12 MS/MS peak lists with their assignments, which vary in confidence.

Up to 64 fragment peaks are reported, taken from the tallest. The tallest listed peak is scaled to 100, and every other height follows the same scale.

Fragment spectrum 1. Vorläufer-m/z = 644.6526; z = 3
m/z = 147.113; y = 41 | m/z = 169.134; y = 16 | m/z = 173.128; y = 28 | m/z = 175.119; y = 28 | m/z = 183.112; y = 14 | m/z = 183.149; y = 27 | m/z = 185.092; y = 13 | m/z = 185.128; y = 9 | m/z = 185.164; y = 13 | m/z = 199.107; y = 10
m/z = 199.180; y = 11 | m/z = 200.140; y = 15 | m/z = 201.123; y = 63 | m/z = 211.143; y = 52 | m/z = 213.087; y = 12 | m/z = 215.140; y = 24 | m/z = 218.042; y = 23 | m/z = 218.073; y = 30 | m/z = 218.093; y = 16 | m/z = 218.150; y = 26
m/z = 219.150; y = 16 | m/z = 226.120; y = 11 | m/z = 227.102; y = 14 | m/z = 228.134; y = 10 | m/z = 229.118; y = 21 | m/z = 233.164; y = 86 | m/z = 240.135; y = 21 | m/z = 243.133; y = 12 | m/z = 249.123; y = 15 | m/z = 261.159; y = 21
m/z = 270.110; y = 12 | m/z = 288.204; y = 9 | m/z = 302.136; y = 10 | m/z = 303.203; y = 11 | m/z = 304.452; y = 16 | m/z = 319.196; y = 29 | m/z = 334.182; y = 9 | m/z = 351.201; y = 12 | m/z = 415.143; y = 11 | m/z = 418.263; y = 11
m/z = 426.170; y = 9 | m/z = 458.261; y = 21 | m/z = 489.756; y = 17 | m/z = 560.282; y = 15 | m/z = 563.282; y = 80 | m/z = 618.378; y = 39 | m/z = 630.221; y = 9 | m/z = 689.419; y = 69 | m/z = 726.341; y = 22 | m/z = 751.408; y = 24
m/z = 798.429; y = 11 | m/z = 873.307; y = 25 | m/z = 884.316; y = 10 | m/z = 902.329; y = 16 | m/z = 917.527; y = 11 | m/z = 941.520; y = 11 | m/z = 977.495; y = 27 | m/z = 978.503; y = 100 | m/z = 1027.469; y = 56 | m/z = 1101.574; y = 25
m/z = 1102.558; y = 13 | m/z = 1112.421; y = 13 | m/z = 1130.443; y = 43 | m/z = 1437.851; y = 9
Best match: EKPDSDDDLDIASLVTAK
ID confidence: high
Intensity explained: 29% | Neutral mass: 1930.936 Da
Identified fragments: 147.113 [y1], 200.140 [y2-18], 201.123 [y2-17], 218.150 [y2], 227.102 [b4-17^2], 240.135 [b2-18], 319.196 [y3], 415.143 [int. PDSD], 418.263 [y4], 618.378 [y6], 689.419 [y7], 884.316 [b8-18], 902.329 [b8], 917.527 [y9], 1112.421 [b10-18], 1130.443 [b10]

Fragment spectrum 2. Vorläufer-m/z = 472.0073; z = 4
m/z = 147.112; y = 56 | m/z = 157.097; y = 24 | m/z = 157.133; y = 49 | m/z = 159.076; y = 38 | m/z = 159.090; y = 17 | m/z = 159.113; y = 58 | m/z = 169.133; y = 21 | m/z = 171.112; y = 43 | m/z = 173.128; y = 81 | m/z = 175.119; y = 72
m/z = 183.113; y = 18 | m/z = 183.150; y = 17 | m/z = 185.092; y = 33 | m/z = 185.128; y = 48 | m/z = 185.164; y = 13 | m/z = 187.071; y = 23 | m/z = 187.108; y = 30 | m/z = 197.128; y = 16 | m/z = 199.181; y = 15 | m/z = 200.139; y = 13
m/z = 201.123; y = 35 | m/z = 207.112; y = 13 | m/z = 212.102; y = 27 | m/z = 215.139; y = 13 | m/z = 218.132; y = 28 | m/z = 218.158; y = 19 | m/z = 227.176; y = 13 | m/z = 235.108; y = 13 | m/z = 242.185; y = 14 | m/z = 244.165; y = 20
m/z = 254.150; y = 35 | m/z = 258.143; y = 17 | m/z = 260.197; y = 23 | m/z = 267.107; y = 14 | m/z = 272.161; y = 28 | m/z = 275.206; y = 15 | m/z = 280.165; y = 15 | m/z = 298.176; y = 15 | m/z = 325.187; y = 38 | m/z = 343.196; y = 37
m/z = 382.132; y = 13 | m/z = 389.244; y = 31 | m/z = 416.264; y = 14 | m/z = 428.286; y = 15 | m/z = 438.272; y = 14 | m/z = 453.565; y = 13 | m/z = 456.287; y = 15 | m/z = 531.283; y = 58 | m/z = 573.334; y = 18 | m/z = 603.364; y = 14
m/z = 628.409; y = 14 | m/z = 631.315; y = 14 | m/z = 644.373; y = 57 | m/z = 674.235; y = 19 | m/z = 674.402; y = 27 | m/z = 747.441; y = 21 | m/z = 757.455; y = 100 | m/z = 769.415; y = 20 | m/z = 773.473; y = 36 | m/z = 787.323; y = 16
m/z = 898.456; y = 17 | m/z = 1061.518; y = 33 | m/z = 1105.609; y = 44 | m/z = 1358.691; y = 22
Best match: LASALAPSIYEHEDIKK
ID confidence: high
Intensity explained: 30% | Neutral mass: 1884.000 Da
Identified fragments: 147.112 [y1], 157.133 [a2], 185.128 [b2], 244.165 [a3], 254.150 [b3-18], 272.161 [b3], 275.206 [y2], 280.165 [int. PSI-18], 298.176 [int. PSI], 325.187 [b4-18], 343.196 [b4], 382.132 [int. HED], 428.286 [a5], 438.272 [b5-18], 453.565 [y11^3], 456.287 [b5], 631.315 [y10^2], 769.415 [y6], 898.456 [y7], 1061.518 [y8], 1358.691 [y11]

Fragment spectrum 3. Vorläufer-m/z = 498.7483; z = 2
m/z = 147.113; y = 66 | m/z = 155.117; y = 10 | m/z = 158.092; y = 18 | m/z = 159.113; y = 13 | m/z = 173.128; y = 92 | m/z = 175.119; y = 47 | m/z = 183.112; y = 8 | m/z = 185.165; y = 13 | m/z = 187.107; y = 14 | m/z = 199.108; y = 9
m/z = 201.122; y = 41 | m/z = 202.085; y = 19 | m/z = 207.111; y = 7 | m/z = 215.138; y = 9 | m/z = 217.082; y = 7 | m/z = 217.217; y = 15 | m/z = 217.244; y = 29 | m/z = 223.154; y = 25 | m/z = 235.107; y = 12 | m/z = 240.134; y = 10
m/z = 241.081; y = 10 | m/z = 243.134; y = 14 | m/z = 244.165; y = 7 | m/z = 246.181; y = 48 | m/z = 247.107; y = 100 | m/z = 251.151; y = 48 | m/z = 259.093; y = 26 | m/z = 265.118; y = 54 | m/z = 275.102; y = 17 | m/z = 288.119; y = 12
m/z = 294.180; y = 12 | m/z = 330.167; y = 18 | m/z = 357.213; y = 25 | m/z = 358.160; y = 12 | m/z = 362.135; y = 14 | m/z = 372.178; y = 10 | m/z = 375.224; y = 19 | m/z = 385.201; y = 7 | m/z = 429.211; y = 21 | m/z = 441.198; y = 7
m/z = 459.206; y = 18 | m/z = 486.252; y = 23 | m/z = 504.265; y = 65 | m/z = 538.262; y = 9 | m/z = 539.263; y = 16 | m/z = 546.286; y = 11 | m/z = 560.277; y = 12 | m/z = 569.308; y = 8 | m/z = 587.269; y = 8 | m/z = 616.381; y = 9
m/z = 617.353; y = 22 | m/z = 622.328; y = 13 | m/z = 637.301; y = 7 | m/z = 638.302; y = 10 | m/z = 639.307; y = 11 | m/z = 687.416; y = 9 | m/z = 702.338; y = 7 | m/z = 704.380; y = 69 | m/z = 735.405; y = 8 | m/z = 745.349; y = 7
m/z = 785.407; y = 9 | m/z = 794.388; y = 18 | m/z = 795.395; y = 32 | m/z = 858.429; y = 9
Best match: EYSLEEVK
ID confidence: high
Intensity explained: 35% | Neutral mass: 995.482 Da
Identified fragments: 147.113 [y1], 246.181 [y2], 265.118 [a2], 275.102 [b2-18], 330.167 [int. SLE], 357.213 [y3-18], 358.160 [int. EEV], 362.135 [b3-18], 372.178 [int. LEE], 375.224 [y3], 459.206 [int. SLEE], 486.252 [y4-18], 504.265 [y4], 617.353 [y5], 704.380 [y6]

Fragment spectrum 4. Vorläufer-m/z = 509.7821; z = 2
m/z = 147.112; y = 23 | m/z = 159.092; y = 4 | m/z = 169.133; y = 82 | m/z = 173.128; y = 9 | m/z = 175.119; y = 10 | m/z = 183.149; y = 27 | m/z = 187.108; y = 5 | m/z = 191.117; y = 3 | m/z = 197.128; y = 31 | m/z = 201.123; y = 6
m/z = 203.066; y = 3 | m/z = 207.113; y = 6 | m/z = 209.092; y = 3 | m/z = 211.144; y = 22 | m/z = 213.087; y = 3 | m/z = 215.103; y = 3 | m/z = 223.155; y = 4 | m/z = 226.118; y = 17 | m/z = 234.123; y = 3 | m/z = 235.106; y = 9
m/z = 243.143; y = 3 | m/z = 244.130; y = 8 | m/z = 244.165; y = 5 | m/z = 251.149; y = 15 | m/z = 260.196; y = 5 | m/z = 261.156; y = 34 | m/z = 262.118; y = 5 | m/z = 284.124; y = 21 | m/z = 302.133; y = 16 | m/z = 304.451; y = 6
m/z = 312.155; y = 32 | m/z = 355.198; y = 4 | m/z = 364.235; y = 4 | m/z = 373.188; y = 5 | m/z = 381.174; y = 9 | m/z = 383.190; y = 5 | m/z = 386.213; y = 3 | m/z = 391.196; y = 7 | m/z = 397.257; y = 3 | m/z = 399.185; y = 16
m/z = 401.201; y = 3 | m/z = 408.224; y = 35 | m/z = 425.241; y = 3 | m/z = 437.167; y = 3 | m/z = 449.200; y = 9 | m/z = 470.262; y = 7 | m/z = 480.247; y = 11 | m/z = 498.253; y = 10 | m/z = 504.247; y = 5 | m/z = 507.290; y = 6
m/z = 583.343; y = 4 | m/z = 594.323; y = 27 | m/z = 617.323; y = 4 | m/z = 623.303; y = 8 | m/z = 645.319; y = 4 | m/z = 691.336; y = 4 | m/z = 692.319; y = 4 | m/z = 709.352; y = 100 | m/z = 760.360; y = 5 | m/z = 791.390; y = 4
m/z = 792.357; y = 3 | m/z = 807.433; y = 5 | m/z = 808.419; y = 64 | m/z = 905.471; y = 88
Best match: LPVDSVFNK
ID confidence: high
Intensity explained: 78% | Neutral mass: 1017.550 Da
Identified fragments: 147.112 [y1], 169.133 [int. PV-28], 183.149 [a2], 187.108 [int. SV], 197.128 [int. PV], 203.066 [int. DS], 211.144 [b2], 215.103 [int. VD], 234.123 [int. FN-28], 243.143 [y2-18], 244.130 [y2-17], 261.156 [y2], 262.118 [int. FN], 284.124 [int. VDS-18], 302.133 [int. VDS], 312.155 [int. PVD], 391.196 [y3-17], 399.185 [int. PVDS], 401.201 [int. VDSV], 408.224 [y3], 425.241 [b4], 449.200 [int. DSVF], 498.253 [int. PVDSV], 507.290 [y4], 594.323 [y5], 645.319 [int. PVDSVF], 691.336 [y6-18], 692.319 [y6-17], 709.352 [y6], 791.390 [y7-17], 808.419 [y7], 905.471 [y8]

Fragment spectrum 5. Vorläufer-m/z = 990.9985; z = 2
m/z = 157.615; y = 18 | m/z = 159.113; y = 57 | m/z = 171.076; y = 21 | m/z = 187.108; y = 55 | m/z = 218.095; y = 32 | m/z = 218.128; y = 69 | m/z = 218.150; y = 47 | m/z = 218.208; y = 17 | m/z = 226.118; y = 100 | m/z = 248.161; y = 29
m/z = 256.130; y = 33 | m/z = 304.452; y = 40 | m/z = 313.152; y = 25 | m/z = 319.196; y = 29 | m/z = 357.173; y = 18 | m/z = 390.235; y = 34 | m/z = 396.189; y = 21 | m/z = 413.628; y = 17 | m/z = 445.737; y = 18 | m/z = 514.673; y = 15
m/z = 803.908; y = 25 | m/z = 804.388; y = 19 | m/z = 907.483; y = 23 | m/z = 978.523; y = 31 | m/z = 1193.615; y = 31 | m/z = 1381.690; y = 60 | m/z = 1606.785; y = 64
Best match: SVSTPQSTGSAATMTALAATK
ID confidence: fairly high
Intensity explained: 62% | Neutral mass: 1979.982 Da
Identified fragments: 159.113 [a2], 187.108 [b2], 226.118 [int. PQ], 248.161 [y2], 256.130 [b3-18], 319.196 [y3], 357.173 [b4-18], 390.235 [y4], 803.908 [y17^2], 907.483 [y9], 978.523 [y10], 1193.615 [y13], 1381.690 [y15], 1606.785 [y17]

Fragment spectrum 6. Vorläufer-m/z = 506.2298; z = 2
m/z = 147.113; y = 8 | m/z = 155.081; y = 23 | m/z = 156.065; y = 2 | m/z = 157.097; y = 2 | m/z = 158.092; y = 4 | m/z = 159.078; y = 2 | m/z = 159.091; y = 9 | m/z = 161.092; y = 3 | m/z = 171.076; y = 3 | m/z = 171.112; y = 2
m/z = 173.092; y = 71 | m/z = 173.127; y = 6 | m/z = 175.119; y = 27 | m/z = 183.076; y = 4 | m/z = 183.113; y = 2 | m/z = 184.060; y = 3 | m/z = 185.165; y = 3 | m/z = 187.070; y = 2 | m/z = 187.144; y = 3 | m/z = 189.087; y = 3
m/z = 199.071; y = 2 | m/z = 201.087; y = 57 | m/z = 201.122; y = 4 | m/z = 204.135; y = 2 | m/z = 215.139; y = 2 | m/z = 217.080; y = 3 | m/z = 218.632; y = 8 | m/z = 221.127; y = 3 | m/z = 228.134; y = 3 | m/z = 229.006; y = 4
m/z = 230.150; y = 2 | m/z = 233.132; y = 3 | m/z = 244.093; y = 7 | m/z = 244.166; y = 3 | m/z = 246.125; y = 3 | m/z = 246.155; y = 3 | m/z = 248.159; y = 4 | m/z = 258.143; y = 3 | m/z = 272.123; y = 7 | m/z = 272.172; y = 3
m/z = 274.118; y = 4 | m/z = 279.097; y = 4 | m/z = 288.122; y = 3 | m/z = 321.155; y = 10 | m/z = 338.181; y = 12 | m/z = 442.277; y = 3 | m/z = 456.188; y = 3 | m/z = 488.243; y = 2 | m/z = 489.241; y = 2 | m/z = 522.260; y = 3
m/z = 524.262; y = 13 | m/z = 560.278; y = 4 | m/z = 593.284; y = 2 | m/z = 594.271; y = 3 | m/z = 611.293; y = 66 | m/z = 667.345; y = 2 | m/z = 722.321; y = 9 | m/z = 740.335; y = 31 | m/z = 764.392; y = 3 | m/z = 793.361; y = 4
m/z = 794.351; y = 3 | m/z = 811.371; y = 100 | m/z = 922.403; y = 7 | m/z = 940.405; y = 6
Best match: AEAESWYR
ID confidence: high
Intensity explained: 75% | Neutral mass: 1010.445 Da
Identified fragments: 158.092 [y1-17], 159.091 [immonium W], 173.092 [a2], 175.119 [y1], 183.076 [b2-18], 189.087 [int. ES-28], 199.071 [int. ES-18], 201.087 [b2], 217.080 [int. ES], 246.125 [int. SW-28], 272.123 [b3], 274.118 [int. SW], 321.155 [y2-17], 338.181 [y2], 524.262 [y3], 593.284 [y4-18], 594.271 [y4-17], 611.293 [y4], 722.321 [y5-18], 740.335 [y5], 793.361 [y6-18], 794.351 [y6-17], 811.371 [y6], 922.403 [y7-18]

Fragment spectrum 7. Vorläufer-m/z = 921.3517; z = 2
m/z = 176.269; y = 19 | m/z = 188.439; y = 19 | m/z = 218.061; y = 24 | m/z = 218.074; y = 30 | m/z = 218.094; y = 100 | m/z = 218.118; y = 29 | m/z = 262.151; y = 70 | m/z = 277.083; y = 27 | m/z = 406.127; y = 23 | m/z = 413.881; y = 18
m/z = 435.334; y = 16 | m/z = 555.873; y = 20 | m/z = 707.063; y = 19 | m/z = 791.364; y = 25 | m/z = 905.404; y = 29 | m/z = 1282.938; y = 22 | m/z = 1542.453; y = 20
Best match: M[Oxidation]EEEGTEDNGLEDDSR
ID confidence: fairly high
Intensity explained: 34% | Neutral mass: 1840.689 Da
Identified fragments: 262.151 [y2], 277.083 [b2], 406.127 [b3], 791.364 [y7], 905.404 [y8]

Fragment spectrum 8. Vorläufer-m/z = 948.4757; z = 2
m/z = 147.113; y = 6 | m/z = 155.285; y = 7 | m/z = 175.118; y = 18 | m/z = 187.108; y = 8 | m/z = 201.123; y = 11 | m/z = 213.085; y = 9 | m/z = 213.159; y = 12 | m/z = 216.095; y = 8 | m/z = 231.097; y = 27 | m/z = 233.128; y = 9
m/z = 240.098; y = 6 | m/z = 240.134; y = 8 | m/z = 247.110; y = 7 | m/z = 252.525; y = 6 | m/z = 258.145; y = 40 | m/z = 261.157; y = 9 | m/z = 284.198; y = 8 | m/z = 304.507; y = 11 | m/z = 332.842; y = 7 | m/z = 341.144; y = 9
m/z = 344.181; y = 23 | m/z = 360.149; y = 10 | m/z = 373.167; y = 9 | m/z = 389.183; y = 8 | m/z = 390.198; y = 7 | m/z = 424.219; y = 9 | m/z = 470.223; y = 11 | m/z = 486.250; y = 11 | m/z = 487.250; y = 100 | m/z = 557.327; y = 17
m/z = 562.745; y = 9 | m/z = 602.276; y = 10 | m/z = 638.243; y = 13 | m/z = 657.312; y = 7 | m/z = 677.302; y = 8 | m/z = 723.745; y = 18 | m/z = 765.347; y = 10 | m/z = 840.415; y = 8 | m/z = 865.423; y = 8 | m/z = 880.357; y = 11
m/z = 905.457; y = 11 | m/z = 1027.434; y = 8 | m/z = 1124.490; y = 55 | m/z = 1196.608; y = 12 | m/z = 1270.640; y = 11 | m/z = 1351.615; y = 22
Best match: TNKEEHKLQDSVPENK
ID confidence: fairly high
Intensity explained: 26% | Neutral mass: 1894.937 Da
Identified fragments: 147.113 [y1], 216.095 [b2], 261.157 [y2], 341.144 [int. PEN], 373.167 [y3-17], 390.198 [y3], 470.223 [y4-17], 487.250 [y4], 602.276 [b5]

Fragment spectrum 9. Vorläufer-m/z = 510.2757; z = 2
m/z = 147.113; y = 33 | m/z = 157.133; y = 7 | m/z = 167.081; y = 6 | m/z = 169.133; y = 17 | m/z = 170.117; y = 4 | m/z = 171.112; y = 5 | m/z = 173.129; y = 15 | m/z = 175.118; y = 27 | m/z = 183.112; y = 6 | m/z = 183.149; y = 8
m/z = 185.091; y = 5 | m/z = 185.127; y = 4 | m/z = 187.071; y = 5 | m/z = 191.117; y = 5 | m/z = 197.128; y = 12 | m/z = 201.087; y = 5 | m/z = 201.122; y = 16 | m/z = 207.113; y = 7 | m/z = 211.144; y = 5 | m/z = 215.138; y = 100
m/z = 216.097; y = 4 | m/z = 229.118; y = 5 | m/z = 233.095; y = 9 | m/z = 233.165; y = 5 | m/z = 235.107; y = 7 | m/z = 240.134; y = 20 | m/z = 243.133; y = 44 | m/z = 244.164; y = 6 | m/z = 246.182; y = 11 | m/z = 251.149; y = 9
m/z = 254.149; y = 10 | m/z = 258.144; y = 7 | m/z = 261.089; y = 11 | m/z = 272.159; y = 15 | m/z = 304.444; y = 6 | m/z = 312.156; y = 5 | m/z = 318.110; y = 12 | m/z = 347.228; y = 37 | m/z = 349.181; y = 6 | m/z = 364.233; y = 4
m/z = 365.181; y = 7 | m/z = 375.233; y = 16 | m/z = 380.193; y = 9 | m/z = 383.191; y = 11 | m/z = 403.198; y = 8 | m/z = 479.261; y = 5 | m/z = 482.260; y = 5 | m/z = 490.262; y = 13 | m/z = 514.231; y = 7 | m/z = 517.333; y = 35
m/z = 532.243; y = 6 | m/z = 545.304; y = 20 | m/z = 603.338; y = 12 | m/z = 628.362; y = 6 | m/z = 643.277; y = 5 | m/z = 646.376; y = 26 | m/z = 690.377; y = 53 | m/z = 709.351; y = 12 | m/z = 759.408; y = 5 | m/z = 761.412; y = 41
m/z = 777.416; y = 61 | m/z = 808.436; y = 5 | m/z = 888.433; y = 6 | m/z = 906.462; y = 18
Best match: LEMEGITVK
ID confidence: high
Intensity explained: 52% | Neutral mass: 1018.537 Da
Identified fragments: 147.113 [y1], 171.112 [int. GI], 173.129 [int. TV-28], 183.112 [int. TV-18], 187.071 [int. EG], 201.122 [int. TV], 215.138 [a2], 233.095 [int. EM-28], 243.133 [b2], 246.182 [y2], 254.149 [int. GIT-18], 261.089 [int. EM], 272.159 [int. GIT], 318.110 [int. MEG], 347.228 [y3], 517.333 [y5], 628.362 [y6-18], 646.376 [y6], 759.408 [y7-18], 777.416 [y7], 906.462 [y8]

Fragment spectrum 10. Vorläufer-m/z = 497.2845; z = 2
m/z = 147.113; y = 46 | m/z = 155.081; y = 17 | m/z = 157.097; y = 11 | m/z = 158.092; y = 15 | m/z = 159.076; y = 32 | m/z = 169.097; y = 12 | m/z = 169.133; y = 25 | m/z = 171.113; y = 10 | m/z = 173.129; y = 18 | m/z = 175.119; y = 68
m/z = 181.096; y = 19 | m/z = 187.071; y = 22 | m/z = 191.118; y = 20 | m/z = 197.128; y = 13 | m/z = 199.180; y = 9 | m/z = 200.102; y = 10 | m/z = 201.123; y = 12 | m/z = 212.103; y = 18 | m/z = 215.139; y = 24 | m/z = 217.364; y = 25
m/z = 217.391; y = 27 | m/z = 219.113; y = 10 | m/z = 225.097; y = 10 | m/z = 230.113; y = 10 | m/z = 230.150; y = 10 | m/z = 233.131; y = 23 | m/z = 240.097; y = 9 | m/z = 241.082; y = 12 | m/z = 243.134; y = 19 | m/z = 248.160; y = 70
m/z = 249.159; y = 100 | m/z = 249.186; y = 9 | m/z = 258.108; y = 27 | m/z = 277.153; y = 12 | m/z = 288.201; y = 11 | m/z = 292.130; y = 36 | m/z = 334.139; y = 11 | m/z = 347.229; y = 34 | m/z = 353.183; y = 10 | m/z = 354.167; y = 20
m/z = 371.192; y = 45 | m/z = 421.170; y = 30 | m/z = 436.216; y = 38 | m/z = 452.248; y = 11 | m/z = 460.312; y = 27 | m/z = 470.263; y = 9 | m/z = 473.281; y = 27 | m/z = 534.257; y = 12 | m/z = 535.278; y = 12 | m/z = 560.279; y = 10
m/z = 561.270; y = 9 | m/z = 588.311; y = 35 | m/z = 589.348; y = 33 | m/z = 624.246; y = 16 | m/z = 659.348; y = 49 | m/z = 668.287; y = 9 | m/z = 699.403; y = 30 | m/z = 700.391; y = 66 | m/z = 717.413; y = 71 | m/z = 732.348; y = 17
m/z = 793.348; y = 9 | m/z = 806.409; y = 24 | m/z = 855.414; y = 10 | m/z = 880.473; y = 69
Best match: IYQELVTK
ID confidence: high
Intensity explained: 43% | Neutral mass: 992.554 Da
Identified fragments: 147.113 [y1], 230.150 [y2-18], 248.160 [y2], 249.159 [a2], 277.153 [b2], 347.229 [y3], 353.183 [int. QEL-18], 371.192 [int. QEL], 421.170 [int. YQE], 460.312 [y4], 470.263 [int. QELV], 534.257 [b4], 589.348 [y5], 699.403 [y6-18], 700.391 [y6-17], 717.413 [y6], 880.473 [y7]

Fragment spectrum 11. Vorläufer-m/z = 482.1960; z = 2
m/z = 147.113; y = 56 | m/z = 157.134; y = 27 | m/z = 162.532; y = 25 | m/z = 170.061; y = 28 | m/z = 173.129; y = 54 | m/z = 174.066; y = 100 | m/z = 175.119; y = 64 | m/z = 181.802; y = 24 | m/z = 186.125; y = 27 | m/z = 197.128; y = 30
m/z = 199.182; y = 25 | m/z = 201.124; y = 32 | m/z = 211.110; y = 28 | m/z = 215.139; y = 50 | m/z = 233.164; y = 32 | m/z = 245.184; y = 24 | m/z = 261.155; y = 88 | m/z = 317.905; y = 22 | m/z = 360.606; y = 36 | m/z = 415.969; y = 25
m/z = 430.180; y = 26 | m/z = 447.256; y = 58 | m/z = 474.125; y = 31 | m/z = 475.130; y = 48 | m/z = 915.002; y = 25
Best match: unidentified
Neutral mass: 962.377 Da

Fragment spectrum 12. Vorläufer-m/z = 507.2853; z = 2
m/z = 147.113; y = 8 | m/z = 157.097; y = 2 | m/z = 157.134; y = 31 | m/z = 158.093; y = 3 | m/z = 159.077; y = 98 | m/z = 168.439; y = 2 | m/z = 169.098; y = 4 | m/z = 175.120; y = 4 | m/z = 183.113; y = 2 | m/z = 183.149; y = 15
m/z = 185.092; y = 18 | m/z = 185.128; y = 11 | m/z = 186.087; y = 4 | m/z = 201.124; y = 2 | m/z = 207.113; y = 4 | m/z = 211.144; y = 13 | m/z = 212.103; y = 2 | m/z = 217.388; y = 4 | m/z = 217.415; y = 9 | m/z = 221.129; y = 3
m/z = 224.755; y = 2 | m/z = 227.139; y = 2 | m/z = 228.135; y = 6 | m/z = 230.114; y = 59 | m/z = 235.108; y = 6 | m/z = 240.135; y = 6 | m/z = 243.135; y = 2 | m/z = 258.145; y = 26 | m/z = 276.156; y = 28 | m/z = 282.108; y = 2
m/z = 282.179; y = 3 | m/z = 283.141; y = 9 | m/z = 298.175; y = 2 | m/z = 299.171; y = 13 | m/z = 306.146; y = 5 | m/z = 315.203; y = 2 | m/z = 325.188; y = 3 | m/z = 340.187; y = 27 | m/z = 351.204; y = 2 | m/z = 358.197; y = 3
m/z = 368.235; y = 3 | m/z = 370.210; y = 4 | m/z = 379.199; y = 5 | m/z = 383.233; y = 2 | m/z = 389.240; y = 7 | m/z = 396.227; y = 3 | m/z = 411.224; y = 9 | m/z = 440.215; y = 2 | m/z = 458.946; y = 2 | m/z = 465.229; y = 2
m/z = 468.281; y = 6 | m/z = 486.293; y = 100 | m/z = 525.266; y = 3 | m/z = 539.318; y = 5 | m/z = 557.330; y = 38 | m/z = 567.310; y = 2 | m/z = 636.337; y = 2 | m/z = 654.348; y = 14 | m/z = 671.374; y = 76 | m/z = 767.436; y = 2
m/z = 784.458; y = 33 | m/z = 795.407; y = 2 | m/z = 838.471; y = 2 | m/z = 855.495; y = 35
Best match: none found
Neutral mass: 1012.556 Da

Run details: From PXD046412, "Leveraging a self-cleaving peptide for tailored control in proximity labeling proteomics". Species: Homo sapiens. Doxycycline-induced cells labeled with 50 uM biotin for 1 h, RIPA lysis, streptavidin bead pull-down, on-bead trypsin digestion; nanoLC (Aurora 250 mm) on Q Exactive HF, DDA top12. Proteolysis: trypsin. The experiment used Q Exactive HF as its mass spectrometer. Fragment peaks have been charge-reduced to 1+ wherever their charge could be determined.